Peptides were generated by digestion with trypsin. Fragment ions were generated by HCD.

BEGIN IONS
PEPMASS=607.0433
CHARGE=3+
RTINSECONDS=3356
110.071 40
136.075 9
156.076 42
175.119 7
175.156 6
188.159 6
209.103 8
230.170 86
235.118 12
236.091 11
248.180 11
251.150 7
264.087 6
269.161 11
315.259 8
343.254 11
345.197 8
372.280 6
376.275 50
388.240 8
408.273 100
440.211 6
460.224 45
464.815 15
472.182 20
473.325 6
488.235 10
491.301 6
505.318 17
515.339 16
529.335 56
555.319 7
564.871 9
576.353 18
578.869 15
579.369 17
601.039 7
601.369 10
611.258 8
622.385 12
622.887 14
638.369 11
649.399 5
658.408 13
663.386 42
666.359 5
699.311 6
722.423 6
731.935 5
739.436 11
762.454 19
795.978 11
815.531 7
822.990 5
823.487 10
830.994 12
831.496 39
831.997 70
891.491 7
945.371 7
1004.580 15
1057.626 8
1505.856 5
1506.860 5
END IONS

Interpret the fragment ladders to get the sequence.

The precursor's neutral mass is 1818.108 Da, given m/z 607.0433 and charge 3+.

y series, read from the C-terminus, starting from water plus a proton (19.018):
y1 376.275: +357.257 = K(+229.16)
y2 505.318: +129.043 = E
y3 576.353: +71.035 = A
y4 663.386: +87.033 = S
y5 762.454: +99.068 = V
y6 891.491: +129.037 = E
y7 1004.580: +113.089 = L/I
Whole peptide (MH+) minus the last y ion: 814.54 = a gap that this step does not resolve

Start at 1.007 (a proton) and follow the b series from the N-terminus:
b1 343.254: +342.247 = L/I with the terminal +229.16
b3 815.531: +472.277 = tentatively D + K(+229.16), order unknown

Putting the steps together: (tmt)-L{472.277}LEVSAEK(tmt). This is not a full sequence. I and L are not distinguished.

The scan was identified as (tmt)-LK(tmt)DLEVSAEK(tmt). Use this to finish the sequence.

The gap of 472.277 is K(tmt)D, calculated 472.285.
Calculated mass 1818.107 Da; observed 1818.108 Da.

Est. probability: 0.99
Matched peaks:
b3++ 408.273
intact tag 230.170
b5++ 529.335
y1 376.275
y4 663.386
y5 762.454
y3 576.353
b6++ M+1 579.369
y2 505.318
b6++ 578.869
y7 1004.580
b4++ 464.815
b7++ M+1 622.887
b7++ 622.385
b1 343.254
parent-NH3+++ 601.369
a1 315.259
y6 891.491
parent-H2O+++ 601.039
b3 815.531
b9++ 722.423